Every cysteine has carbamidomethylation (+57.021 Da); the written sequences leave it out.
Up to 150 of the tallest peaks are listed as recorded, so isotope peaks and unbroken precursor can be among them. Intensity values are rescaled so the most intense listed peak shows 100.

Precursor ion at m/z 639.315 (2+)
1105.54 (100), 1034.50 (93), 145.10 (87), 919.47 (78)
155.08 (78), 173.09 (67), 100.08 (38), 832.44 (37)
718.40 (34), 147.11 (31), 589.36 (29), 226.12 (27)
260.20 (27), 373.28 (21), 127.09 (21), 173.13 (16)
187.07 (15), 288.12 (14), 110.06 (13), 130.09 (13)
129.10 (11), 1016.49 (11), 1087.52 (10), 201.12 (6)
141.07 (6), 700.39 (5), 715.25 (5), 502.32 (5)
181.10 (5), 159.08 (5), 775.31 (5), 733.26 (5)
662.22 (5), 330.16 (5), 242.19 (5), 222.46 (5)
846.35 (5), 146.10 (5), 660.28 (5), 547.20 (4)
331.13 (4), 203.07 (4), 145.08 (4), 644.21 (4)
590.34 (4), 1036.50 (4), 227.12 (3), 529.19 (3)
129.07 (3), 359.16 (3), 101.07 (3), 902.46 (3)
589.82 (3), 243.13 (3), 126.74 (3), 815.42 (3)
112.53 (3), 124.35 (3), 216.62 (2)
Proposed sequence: ATADSNESEILK
Certainty: secure
Modifications: none; Matched intensity: 82%; Bond coverage: 10 of 11; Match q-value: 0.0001; Protein match: DUF1687 domain-containing protein (BJF96_g8773, A0A2J8F9H1); Residues: 122-133; Species: Verticillium dahliae; Residues whose order the peaks leave open: A1-T2
Peak annotations:
ion	m/z
y1-H2O	129.10
y1-NH3	130.09
a2	145.10
a2 13C	146.10
y1	147.11
b2-H2O	155.08
int. AD-CO	159.08
b2	173.09
int. AD	187.07
int. DS	203.07
b3-H2O	226.12
b3-H2O 13C	227.12
y2-H2O	242.19
int. EI	243.13
y2	260.20
int. TAD	288.12
int. SEI	330.16
int. SNE	331.13
b4	359.16
y3	373.28
y4	502.32
y5	589.36
y6-H2O	700.39
y6	718.40
y7-NH3	815.42
y7	832.44
y8-NH3	902.46
y8	919.47
y9-H2O	1016.49
y9	1034.50
y10-H2O	1087.52
y10	1105.54

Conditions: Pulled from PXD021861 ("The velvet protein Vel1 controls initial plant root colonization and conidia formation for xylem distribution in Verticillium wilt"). Taxon: Verticillium dahliae JR2. The sample: strain: JR2; material: mycelium; medium: potato dextrose medium; time: 72 h growth; extract: GFP-Trap affinity pull-down. Proteolysis: trypsin. Acquisition instrument: Q Exactive HF. Multiply charged fragments may be listed at their singly charged m/z, since the data were charge-deconvoluted.